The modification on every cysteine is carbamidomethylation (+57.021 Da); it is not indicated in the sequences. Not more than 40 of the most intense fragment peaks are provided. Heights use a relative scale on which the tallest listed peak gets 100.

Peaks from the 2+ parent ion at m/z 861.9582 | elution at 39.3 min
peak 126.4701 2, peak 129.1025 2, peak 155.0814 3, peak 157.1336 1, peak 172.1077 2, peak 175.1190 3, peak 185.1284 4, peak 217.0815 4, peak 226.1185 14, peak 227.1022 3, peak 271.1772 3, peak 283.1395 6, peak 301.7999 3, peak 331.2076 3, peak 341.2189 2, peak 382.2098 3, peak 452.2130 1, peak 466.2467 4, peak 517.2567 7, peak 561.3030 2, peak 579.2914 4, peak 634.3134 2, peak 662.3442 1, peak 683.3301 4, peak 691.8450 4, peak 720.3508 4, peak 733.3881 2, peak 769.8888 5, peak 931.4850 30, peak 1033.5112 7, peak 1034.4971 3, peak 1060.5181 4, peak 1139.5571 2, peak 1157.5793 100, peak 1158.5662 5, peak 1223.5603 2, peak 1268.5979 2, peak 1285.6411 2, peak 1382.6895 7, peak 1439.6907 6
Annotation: 175.1190 is y1; 331.2076 is y3; 561.3030 is y5; 662.3442 is y6; 733.3881 is y7; 931.4850 is y9; 466.2467 is y9(2+); 1060.5181 is y10; 1157.5793 is y11; 579.2914 is y11(2+); 1285.6411 is y12; 1382.6895 is y13; 691.8450 is y13(2+); 1439.6907 is y14; 720.3508 is y14(2+); 769.8888 is y15(2+); 185.1284 is b2; 341.2189 is b4; 1139.5571 is y11-H2O; 1268.5979 is y12-NH3; 634.3134 is y12-H2O(2+); 683.3301 is y13-NH3(2+); 157.1336 is a2; 155.0814 is internal GP; 226.1185 is internal PQ; 227.1022 is internal PE; 283.1395 is internal GPQ; 382.2098 is internal VGPQ; 452.2130 is internal PQPE
Top hit: LAVGPQPEPTATTEGVR - 0.99
PTMs: none
Elemental formula: C74H123N21O26
Calculated mass: 1721.8948 Da
Intensity explained: 86%
Bond coverage: 12 of 16
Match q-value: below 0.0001
Precursor neutral mass: 1721.902 Da

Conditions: Material from Sordaria macrospora was analysed. Recorded for this sample: strain: R19027 (wild type); genotype: wild type; genome: PRJNA391581; material: mycelium; time: 7 days; medium: BMM liquid medium; method: trypsin digestion, pH 8. Proteins were proteolysed with trypsin.